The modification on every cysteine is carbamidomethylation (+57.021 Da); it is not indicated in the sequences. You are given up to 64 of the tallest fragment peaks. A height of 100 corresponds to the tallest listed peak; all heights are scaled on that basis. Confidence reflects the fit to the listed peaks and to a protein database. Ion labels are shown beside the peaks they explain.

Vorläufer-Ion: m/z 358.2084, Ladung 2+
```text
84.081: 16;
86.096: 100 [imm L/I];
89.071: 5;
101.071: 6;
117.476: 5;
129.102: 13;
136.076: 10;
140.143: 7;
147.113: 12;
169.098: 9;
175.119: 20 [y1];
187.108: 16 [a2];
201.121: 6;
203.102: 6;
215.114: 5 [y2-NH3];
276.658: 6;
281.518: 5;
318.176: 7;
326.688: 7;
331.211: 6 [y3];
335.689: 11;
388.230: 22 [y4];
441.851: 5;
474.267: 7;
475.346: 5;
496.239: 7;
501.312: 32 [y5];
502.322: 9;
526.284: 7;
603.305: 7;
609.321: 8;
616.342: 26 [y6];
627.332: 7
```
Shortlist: {"VDLGVGR": "98%"}
PTMs: none | Molecular formula: C30H54N10O10 | Intensity explained: 54% | Backbone bonds with an ion: 5 of 6

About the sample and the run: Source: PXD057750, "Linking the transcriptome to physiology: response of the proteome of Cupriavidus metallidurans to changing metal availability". Species: Cupriavidus metallidurans CH34. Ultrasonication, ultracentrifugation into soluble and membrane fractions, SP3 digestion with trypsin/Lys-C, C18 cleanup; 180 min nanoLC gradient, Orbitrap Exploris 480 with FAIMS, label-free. Conditions of this sample: medium: Tris-buffered mineral salt medium with sodium gluconate. Enzymatic digestion was performed using trypsin. Instrument = Orbitrap Exploris 480; fragmentation = HCD.